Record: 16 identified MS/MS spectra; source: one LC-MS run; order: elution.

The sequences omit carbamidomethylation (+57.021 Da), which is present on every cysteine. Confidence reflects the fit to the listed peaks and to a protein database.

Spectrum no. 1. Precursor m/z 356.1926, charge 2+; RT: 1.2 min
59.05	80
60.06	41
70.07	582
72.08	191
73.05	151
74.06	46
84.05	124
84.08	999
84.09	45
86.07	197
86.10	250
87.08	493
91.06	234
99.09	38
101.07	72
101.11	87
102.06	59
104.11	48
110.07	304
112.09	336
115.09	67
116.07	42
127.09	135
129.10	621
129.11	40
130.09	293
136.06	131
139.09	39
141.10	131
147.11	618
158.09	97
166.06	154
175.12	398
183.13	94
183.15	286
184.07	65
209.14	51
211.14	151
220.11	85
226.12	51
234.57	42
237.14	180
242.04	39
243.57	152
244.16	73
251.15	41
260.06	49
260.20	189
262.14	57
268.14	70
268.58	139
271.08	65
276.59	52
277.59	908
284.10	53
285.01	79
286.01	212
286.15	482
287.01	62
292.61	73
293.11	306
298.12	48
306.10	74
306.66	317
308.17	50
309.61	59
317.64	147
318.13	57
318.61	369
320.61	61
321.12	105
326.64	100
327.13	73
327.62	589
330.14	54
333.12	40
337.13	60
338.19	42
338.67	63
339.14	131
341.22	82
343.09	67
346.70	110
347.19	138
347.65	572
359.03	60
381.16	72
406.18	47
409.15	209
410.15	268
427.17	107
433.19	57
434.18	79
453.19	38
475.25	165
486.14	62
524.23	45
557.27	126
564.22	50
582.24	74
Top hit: VHAAADK 90%
Interpreted peaks: 72.08 is immonium V, 84.08 is immonium K-NH3, 101.11 is immonium K, 110.07 is immonium H, 129.10 is y1-H2O, 130.09 is y1-NH3, 147.11 is y1, 209.14 is a2, 237.14 is b2, 262.14 is y2, 306.66 is y6 2+, 308.17 is b3, 347.19 is precursor-H2O 2+, 475.25 is y5

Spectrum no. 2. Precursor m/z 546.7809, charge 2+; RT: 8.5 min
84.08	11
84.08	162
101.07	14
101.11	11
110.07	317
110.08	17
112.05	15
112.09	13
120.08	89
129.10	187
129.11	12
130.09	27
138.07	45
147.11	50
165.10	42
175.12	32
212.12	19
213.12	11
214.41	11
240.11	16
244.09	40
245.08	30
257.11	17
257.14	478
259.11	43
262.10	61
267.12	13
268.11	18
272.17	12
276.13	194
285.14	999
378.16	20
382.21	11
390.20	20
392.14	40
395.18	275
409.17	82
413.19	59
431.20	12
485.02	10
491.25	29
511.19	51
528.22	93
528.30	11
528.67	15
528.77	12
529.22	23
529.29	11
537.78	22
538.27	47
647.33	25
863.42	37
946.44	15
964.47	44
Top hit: KTSEGVTNEK 90%
Interpreted peaks: 84.08 is immonium K-NH3, 101.11 is a1, 129.10 is y1-H2O, 130.09 is y1-NH3, 147.11 is y1, 213.12 is b2-NH3, 390.20 is y3, 491.25 is y4, 537.78 is precursor-H2O 2+, 538.27 is precursor-NH3 2+, 647.33 is y6, 863.42 is y8, 946.44 is b9, 964.47 is y9

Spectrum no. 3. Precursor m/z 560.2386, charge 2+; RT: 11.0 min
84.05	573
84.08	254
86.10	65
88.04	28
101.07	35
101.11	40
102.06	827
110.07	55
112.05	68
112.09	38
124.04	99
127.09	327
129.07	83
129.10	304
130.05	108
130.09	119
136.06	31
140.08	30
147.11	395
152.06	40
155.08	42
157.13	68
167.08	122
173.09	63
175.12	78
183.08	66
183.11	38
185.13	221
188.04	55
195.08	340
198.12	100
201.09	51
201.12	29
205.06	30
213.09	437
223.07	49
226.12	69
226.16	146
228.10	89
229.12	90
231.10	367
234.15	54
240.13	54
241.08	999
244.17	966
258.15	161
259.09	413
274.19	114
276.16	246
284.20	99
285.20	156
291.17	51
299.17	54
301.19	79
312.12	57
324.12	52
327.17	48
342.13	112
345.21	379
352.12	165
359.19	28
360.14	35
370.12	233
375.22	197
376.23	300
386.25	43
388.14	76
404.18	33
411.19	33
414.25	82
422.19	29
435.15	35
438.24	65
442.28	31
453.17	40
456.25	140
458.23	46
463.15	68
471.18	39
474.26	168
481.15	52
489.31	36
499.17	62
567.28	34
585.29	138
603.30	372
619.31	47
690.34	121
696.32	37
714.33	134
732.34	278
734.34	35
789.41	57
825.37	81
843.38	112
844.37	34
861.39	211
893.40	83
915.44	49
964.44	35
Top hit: EEEEEETPK 99%
Interpreted peaks: 84.05 is immonium E-H2O, 84.08 is immonium K-NH3, 101.11 is immonium K, 102.06 is a1, 129.10 is y1-H2O, 130.09 is y1-NH3, 147.11 is y1, 226.16 is y2-H2O, 229.12 is y4-NH3 2+, 231.10 is a2, 241.08 is b2-H2O, 244.17 is y2, 259.09 is b2, 345.21 is y3, 360.14 is a3, 370.12 is b3-H2O, 388.14 is b3, 422.19 is y7-H2O 2+, 456.25 is y4-H2O, 474.26 is y4, 499.17 is b4-H2O, 585.29 is y5-H2O, 603.30 is y5, 714.33 is y6-H2O, 732.34 is y6, 843.38 is y7-H2O, 861.39 is y7

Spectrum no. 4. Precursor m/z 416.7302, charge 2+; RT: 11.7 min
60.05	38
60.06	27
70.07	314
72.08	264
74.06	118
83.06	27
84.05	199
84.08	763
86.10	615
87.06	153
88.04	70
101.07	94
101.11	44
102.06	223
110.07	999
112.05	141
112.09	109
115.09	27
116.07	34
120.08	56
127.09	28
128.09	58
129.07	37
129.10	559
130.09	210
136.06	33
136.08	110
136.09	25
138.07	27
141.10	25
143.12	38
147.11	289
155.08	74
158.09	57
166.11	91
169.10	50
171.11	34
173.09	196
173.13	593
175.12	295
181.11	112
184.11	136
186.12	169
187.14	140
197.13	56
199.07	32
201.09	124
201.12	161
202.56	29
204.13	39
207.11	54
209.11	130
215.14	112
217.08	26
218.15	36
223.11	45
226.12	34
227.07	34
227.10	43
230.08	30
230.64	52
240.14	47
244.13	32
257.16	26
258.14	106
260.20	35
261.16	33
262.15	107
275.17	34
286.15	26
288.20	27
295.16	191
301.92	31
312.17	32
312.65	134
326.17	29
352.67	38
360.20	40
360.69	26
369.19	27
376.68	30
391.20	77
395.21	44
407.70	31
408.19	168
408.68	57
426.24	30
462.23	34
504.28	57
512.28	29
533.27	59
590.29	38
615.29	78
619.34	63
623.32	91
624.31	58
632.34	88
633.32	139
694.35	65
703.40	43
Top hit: SIVANSNK 98%
Interpreted peaks: 60.05 is a1, 72.08 is immonium V, 84.08 is immonium K-NH3, 86.10 is immonium L/I, 87.06 is immonium N, 101.11 is immonium K, 129.10 is y1-H2O, 130.09 is y1-NH3, 147.11 is y1, 173.13 is a2, 201.12 is b2, 223.11 is y4-NH3 2+, 244.13 is y2-NH3, 261.16 is y2, 462.23 is y4, 533.27 is y5, 632.34 is y6

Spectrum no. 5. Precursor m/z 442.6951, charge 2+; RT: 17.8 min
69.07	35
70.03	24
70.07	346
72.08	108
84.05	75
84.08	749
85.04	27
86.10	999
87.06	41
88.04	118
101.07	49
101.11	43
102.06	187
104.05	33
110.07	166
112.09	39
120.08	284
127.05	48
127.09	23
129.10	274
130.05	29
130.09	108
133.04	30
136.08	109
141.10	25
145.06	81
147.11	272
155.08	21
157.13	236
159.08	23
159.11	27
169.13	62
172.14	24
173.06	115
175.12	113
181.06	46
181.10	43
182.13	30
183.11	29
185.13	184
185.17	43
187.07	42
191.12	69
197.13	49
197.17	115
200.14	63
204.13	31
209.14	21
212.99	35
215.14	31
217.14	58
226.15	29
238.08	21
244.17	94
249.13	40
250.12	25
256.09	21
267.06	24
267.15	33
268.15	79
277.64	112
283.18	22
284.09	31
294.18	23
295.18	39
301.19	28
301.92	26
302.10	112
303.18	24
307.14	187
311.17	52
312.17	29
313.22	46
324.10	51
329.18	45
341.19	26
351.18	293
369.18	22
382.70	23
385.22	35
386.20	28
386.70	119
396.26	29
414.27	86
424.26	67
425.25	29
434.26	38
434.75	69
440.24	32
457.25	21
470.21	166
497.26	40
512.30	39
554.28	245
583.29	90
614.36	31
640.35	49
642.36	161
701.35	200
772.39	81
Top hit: DGEIYCK 95%
Interpreted peaks: 84.05 is immonium E-H2O, 84.08 is immonium K-NH3, 86.10 is immonium L/I, 88.04 is a1, 101.11 is immonium K, 102.06 is immonium E, 129.10 is y1-H2O, 130.09 is y1-NH3, 133.04 is immonium C(cam), 136.08 is immonium Y, 145.06 is a2, 147.11 is y1, 173.06 is b2, 284.09 is b3-H2O, 302.10 is b3, 307.14 is y2, 470.21 is y3, 583.29 is y4
Likely co-fragmented peptide: IAFGGHQR (2+, m/z 443.24): 175.12 is y1, 185.13 is b2, 303.18 is y2, 440.24 is y3, 497.26 is y4, 554.28 is y5, 701.35 is y6, 772.39 is y7

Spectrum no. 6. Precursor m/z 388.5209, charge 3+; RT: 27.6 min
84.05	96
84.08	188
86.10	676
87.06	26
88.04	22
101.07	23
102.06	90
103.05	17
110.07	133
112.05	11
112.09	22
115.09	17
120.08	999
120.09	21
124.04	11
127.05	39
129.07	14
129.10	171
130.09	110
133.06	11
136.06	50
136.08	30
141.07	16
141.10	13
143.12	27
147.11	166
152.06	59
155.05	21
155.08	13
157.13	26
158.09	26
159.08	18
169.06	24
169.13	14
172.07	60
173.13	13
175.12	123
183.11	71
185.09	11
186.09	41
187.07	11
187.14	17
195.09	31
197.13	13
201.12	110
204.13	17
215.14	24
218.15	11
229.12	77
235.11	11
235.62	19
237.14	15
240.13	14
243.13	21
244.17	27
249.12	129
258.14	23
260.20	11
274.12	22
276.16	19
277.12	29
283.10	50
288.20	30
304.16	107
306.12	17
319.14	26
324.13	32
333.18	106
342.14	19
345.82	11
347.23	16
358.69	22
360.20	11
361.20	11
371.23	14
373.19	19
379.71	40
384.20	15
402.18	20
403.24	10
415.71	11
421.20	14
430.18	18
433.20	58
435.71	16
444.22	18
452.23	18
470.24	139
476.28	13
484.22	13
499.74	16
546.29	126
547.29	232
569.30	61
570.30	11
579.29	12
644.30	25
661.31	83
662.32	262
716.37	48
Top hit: FEGNFVHGEK 99%
Interpreted peaks: 84.05 is immonium E-H2O, 84.08 is immonium K-NH3, 87.06 is immonium N, 102.06 is immonium E, 110.07 is immonium H, 120.08 is immonium F, 129.10 is y1-H2O, 130.09 is y1-NH3, 147.11 is y1, 235.62 is y4 2+, 249.12 is a2, 258.14 is y2-H2O, 276.16 is y2, 277.12 is b2, 306.12 is int. HGE-H2O, 319.14 is int. GNF, 324.13 is int. HGE, 333.18 is y3, 358.69 is y6 2+, 384.20 is int. FVH, 415.71 is y7 2+, 430.18 is b4-H2O, 435.71 is y8-NH3 2+, 444.22 is y8 2+, 452.23 is y4-H2O, 470.24 is y4, 499.74 is y9-H2O 2+, 569.30 is y5, 716.37 is y6

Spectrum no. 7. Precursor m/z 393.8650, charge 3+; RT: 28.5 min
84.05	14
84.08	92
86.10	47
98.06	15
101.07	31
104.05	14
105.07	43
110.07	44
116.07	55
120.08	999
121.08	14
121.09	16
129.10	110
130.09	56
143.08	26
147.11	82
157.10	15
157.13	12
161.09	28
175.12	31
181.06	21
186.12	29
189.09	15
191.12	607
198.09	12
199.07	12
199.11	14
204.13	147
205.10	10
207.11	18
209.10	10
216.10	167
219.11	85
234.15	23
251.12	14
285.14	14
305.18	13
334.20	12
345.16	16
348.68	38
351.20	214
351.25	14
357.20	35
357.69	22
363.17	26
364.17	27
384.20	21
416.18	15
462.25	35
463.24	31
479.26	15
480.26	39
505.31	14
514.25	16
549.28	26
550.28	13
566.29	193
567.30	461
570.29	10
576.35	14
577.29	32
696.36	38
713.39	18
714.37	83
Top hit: STMFHATVASK 99%
Interpreted peaks: 84.08 is immonium K-NH3, 104.05 is immonium M, 110.07 is immonium H, 120.08 is immonium F, 129.10 is y1-H2O, 130.09 is y1-NH3, 147.11 is y1, 161.09 is a2, 189.09 is b2, 234.15 is y2, 305.18 is y3, 357.20 is y7 2+, 713.39 is y7

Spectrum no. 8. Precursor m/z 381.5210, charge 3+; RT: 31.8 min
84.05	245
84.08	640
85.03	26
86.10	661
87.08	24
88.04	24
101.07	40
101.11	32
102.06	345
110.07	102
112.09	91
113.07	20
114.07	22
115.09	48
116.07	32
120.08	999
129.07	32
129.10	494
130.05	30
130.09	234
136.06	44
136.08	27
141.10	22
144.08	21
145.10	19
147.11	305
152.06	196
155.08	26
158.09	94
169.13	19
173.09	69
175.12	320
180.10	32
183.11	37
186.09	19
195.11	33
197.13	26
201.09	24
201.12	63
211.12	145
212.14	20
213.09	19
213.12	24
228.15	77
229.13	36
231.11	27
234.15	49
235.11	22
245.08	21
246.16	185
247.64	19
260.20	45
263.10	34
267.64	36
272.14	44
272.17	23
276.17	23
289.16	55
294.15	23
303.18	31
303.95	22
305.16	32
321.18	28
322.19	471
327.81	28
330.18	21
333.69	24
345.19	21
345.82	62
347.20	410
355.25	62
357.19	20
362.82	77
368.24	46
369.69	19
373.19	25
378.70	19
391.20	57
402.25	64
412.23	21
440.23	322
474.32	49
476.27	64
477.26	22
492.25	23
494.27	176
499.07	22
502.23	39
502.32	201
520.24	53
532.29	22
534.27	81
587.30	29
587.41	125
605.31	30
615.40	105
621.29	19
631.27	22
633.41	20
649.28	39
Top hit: KFDEEFTAR 99%
Interpreted peaks: 84.05 is immonium E-H2O, 84.08 is immonium K-NH3, 88.04 is immonium D, 101.11 is a1, 102.06 is immonium E, 112.09 is immonium R-NH3, 120.08 is immonium F, 158.09 is y1-NH3, 175.12 is y1, 228.15 is y2-H2O, 229.13 is y2-NH3, 246.16 is y2, 247.64 is y4 2+, 276.17 is b2, 330.18 is y3-NH3, 347.20 is y3, 373.19 is b3-H2O, 391.20 is b3, 476.27 is y4-H2O, 492.25 is a4, 494.27 is y4, 502.23 is b4-H2O, 520.24 is b4, 605.31 is y5-H2O, 621.29 is a5, 631.27 is b5-H2O, 649.28 is b5

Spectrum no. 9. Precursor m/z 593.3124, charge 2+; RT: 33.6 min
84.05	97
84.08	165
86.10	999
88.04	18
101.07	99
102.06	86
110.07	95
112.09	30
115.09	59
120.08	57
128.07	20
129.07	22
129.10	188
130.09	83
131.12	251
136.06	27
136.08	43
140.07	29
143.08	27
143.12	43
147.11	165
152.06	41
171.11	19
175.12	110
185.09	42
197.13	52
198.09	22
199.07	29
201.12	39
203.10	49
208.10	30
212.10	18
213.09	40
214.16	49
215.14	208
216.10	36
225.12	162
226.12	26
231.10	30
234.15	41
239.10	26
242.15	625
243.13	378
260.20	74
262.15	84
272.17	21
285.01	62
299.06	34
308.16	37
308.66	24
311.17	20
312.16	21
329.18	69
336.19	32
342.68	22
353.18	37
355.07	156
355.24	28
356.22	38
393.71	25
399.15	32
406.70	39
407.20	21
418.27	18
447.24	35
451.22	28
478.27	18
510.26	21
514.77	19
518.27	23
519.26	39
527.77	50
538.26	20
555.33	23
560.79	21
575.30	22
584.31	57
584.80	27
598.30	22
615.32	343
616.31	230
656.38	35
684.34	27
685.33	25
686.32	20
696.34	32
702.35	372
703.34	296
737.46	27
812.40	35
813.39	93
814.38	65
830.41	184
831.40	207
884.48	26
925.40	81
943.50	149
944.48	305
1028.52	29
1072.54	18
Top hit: ETADITHALSK 90%
Interpreted peaks: 84.05 is immonium E-H2O, 84.08 is immonium K-NH3, 86.10 is immonium L/I, 88.04 is immonium D, 102.06 is a1, 110.07 is immonium H, 129.10 is y1-H2O, 130.09 is y1-NH3, 147.11 is y1, 203.10 is a2, 213.09 is b2-H2O, 231.10 is b2, 234.15 is y2, 399.15 is b4-H2O, 418.27 is y4, 478.27 is y9 2+, 555.33 is y5, 584.31 is precursor-H2O 2+, 584.80 is precursor-NH3 2+, 656.38 is y6, 884.48 is y8

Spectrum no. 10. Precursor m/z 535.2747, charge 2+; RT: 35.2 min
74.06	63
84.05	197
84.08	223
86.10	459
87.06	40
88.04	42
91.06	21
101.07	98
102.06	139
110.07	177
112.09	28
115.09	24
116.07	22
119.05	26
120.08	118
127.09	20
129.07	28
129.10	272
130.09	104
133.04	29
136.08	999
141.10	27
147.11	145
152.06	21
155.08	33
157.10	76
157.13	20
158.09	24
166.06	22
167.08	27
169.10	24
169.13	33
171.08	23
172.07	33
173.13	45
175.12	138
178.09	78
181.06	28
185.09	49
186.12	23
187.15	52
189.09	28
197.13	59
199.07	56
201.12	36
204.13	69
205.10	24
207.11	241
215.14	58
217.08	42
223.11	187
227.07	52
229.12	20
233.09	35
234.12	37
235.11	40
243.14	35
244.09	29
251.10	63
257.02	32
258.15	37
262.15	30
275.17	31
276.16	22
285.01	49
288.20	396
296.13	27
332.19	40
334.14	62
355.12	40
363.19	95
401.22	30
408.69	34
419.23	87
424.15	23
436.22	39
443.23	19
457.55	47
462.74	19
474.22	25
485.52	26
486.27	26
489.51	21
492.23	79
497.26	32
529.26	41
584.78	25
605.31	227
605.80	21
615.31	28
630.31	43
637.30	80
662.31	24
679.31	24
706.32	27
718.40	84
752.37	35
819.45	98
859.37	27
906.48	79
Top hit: YSTLLESEK 99%
Interpreted peaks: 74.06 is immonium T, 84.05 is immonium E-H2O, 84.08 is immonium K-NH3, 86.10 is immonium L/I, 102.06 is immonium E, 129.10 is y1-H2O, 130.09 is y1-NH3, 136.08 is immonium Y, 147.11 is y1, 223.11 is a2, 233.09 is b2-H2O, 251.10 is b2, 258.15 is y2-H2O, 276.16 is y2, 334.14 is b3-H2O, 363.19 is y3, 401.22 is y7-H2O 2+, 474.22 is y4-H2O, 492.23 is y4, 718.40 is y6, 819.45 is y7, 906.48 is y8

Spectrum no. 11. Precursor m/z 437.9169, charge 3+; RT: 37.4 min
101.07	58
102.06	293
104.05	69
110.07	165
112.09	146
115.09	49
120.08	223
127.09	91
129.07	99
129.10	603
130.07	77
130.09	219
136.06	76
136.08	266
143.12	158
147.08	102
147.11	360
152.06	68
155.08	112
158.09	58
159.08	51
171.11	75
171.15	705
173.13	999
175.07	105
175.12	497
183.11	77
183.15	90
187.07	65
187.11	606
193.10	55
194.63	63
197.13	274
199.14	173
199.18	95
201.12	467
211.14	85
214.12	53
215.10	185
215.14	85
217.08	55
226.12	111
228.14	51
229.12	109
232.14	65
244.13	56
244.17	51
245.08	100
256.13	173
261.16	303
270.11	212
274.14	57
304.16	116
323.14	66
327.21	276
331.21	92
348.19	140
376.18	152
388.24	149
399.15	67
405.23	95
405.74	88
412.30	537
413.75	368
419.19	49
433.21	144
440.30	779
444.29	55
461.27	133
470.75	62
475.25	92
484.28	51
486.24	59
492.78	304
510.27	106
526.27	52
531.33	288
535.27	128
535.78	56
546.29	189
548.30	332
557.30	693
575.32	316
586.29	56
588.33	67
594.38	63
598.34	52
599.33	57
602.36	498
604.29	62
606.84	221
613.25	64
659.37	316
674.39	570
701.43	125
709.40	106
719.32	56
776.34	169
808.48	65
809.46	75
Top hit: VVEGTPLIDGRR 99%
Interpreted peaks: 102.06 is immonium E, 112.09 is immonium R-NH3, 158.09 is y1-NH3, 171.15 is a2, 175.12 is y1, 194.63 is y3 2+, 199.14 is b2, 256.13 is int. GTP, 388.24 is y3, 405.23 is y7-NH3 2+, 413.75 is y7 2+, 486.24 is y4-NH3, 492.78 is y9 2+, 548.30 is y10-H2O 2+, 557.30 is y10 2+, 598.34 is y5-H2O, 599.33 is y5-NH3, 606.84 is y11 2+, 808.48 is y7-H2O
Likely co-fragmented peptide: RLGLPGDEVDNK (3+, m/z 438.23): 147.11 is y1, 261.16 is y2, 327.21 is b3, 376.18 is y3, 440.30 is b4, 475.25 is y4, 594.38 is b6, 604.29 is y5, 709.40 is b7, 719.32 is y6, 776.34 is y7

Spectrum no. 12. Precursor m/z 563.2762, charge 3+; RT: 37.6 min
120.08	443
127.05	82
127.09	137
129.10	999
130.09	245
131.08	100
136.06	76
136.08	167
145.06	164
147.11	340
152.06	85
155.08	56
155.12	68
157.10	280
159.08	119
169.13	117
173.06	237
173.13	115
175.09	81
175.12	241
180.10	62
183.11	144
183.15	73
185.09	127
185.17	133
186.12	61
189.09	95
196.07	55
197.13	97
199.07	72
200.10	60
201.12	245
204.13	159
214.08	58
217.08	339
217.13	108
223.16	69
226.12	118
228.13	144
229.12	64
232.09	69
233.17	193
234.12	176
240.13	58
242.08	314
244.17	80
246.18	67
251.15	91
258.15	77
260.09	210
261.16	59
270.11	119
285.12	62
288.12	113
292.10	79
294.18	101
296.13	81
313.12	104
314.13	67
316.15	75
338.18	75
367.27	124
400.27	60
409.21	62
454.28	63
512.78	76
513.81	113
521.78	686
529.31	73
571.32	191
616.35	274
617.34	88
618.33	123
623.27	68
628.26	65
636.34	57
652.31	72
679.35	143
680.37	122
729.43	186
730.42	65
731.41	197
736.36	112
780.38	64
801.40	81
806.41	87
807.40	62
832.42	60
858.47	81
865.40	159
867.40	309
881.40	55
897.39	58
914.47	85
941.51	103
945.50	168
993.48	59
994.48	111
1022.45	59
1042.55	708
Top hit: DGSASEVPSELSERPK 99%
Interpreted peaks: 129.10 is y1-H2O, 130.09 is y1-NH3, 145.06 is a2, 147.11 is y1, 173.06 is b2, 232.09 is a3, 242.08 is b3-H2O, 244.17 is y2, 260.09 is b3, 270.11 is int. ASE-H2O, 288.12 is int. ASE, 296.13 is int. PSE-H2O, 313.12 is b4-H2O, 314.13 is int. PSE, 316.15 is int. SEV, 400.27 is y3, 512.78 is y9-H2O 2+, 521.78 is y9 2+, 529.31 is y4, 571.32 is y10 2+, 616.35 is y5, 628.26 is b7-H2O, 679.35 is y12 2+, 729.43 is y6, 858.47 is y7, 945.50 is y8, 1042.55 is y9

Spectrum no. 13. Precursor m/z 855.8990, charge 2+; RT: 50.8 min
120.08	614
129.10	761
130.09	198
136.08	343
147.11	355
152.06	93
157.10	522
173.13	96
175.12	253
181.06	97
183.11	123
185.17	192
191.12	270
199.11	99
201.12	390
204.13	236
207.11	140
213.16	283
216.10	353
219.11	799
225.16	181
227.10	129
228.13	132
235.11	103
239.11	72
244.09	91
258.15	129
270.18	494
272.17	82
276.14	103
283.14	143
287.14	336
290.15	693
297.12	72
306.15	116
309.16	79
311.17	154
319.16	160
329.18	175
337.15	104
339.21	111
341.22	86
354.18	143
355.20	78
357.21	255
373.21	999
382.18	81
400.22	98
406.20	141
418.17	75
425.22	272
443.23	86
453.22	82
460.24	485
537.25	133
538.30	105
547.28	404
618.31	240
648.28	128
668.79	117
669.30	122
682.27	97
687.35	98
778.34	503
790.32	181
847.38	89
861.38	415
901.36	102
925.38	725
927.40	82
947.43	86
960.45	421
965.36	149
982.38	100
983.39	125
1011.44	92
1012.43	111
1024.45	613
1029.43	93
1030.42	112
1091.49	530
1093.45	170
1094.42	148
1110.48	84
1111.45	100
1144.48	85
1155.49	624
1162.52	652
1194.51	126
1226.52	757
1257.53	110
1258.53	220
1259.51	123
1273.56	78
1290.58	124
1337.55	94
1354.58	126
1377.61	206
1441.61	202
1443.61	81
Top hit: GVLSQAMVM(ox)CASSPEK 99%
Interpreted peaks: 129.10 is a2, 130.09 is y1-NH3, 147.11 is y1, 157.10 is b2, 258.15 is y2-H2O, 270.18 is b3, 287.14 is int. SQA, 311.17 is int. LSQ-H2O, 329.18 is int. LSQ, 339.21 is b4-H2O, 355.20 is y3-H2O, 357.21 is b4, 373.21 is y3, 400.22 is int. LSQA, 418.17 is int. SQAM, 460.24 is y4, 538.30 is b6-H2O, 547.28 is y5, 618.31 is y6, 668.79 is y12-H2O 2+, 687.35 is b7, 778.34 is y7, 847.38 is precursor-NH3 2+, 861.38 is y8-CH4SO, 925.38 is y8, 960.45 is y9-CH4SO, 1024.45 is y9, 1091.49 is y10-CH4SO, 1155.49 is y10, 1162.52 is y11-CH4SO, 1226.52 is y11, 1290.58 is y12-CH4SO, 1337.55 is y12-NH3, 1354.58 is y12, 1377.61 is y13-CH4SO, 1441.61 is y13

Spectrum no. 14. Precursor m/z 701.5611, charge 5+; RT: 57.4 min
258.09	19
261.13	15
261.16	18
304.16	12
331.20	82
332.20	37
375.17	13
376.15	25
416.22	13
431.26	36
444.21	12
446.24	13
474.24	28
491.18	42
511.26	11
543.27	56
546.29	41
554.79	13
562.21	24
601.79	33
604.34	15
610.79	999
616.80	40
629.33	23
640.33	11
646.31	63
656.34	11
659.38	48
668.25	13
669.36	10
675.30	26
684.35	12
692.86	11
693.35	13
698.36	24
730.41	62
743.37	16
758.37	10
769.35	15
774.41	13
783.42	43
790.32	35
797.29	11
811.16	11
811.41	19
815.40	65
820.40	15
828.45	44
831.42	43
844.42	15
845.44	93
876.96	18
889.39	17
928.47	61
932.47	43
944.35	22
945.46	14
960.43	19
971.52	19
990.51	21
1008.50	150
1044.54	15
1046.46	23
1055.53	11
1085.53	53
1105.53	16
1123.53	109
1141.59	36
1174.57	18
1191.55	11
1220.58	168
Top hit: IQDAHRLHHVSSLAWLDEHTLVTTSHDASVK 90%
Interpreted peaks: 554.79 is b9 2+, 604.34 is b10 2+, 656.34 is y6, 698.36 is y13 2+, 743.37 is y7, 774.41 is b14-H2O 2+, 783.42 is b14 2+, 811.41 is y15-H2O 2+, 820.40 is y15 2+, 844.42 is y8, 876.96 is y16 2+, 928.47 is y25 3+, 945.46 is y9, 971.52 is b8, 990.51 is b17 2+, 1044.54 is y10

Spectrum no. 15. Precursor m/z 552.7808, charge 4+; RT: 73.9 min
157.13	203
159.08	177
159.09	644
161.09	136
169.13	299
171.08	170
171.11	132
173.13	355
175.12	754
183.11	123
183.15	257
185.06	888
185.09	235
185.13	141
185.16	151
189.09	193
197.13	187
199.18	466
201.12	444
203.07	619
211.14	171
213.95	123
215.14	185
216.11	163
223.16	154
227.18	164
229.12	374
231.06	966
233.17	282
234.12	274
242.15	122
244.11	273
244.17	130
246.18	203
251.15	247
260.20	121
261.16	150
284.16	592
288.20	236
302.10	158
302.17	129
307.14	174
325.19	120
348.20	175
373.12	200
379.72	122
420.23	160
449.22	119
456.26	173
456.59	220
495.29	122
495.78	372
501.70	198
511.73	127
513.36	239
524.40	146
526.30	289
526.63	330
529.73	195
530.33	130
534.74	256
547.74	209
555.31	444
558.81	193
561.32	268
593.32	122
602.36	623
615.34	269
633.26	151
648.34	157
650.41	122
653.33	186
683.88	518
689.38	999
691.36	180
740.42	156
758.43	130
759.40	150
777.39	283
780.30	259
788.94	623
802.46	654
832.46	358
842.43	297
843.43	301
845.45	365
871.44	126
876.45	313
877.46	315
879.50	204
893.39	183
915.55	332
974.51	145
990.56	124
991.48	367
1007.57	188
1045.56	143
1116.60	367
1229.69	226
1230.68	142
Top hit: DDAGWSPLHIAASAGRDEIVK 99%
Interpreted peaks: 159.09 is immonium W, 203.07 is a2, 231.06 is b2, 246.18 is y2, 302.10 is b3, 302.17 is y5 2+, 348.20 is int. PLH, 456.26 is y13 3+, 456.59 is y13 3+ isotope, 526.30 is y15 3+, 555.31 is y16 3+, 558.81 is y11 2+, 615.34 is y12 2+, 683.88 is y13 2+, 740.42 is y14 2+, 788.94 is y15 2+, 832.46 is y16 2+, 974.51 is y9, 1045.56 is y10, 1116.60 is y11, 1229.69 is y12

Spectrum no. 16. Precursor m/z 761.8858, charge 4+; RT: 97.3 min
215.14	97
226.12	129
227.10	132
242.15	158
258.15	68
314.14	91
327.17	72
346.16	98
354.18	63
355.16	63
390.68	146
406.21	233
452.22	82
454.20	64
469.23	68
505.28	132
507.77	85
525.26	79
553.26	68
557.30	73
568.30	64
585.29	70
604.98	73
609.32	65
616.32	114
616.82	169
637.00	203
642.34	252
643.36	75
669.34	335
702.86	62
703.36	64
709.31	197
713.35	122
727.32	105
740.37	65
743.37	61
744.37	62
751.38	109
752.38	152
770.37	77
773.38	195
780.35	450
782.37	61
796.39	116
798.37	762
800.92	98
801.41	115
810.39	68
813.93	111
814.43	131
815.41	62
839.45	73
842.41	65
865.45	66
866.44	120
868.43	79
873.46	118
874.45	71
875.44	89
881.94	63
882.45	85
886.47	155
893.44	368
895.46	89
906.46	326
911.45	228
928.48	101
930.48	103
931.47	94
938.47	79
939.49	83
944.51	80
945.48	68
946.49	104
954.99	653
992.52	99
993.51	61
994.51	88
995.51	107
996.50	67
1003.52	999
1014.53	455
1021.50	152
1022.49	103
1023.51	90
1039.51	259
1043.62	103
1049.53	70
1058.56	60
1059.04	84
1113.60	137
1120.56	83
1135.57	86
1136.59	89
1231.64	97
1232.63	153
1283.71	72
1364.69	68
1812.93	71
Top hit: TPGAPESSALQPPPQSSEGLVGALMHVMQK 99%
Interpreted peaks: 226.12 is int. QP, 227.10 is int. PE, 242.15 is int. LQ, 258.15 is y2-NH3, 314.14 is int. PES, 327.17 is b4, 355.16 is int. GAPE, 406.21 is y3, 452.22 is int. PGAPE, 505.28 is y4, 507.77 is y9 2+, 525.26 is a6, 553.26 is b6, 557.30 is y10 2+, 585.29 is int. PESSAL, 637.00 is y18 3+, 642.34 is y5, 669.34 is y19 3+, 709.31 is b8-H2O, 770.37 is a9, 773.38 is y6, 780.35 is b9-H2O, 798.37 is b9, 874.45 is y25 3+, 886.47 is y7, 893.44 is b10-H2O, 906.46 is y17 2+, 911.45 is b10, 930.48 is y27 3+, 954.99 is y18 2+, 994.51 is y19-H2O 2+, 1003.52 is y19 2+, 1014.53 is y9, 1021.50 is b11-H2O, 1039.51 is b11, 1059.04 is y20-NH3 2+, 1113.60 is y10, 1283.71 is y12

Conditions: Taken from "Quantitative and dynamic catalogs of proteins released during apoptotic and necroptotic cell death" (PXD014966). Sample: Homo sapiens. Sample details: treatment: vehicle (DMSO); time: 7 h; method: label-free. Enzyme: trypsin. MS2 fragmentation method: HCD.